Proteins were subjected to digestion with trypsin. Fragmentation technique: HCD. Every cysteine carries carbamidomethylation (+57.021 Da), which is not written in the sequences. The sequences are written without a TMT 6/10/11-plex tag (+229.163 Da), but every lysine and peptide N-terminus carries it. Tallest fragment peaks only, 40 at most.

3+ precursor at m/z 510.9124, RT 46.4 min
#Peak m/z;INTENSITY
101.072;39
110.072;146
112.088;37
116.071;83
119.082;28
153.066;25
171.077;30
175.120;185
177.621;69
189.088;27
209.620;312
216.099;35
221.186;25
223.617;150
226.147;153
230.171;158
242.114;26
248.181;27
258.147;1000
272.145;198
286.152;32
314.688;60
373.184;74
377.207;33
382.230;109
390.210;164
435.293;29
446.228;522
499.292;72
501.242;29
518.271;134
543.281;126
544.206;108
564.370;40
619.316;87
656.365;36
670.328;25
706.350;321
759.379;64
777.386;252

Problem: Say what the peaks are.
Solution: b2-H3PO4 at 446.228, y6 at 706.350, y7 at 777.386, y1 at 175.120, y3 at 390.210, whole tag at 230.171, y4 at 518.271, b3-H3PO4 at 543.281, b2 at 544.206, y5 at 619.316, y3-NH3 at 373.184, y7-H2O at 759.379, Q immonium at 101.072, R-NH3 immonium at 112.088, b4-H3PO4 at 656.365, int. QS at 216.099, b1 at 377.207, y2-NH3 at 286.152, int. ST-H2O at 171.077, y4-NH3 at 501.242, int. ST at 189.088

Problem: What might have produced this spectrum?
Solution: M(ox)S(ph)PLASTQSQR
Est. probability: 0.99
Alternative assignments: none

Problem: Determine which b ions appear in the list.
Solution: b1 and b2.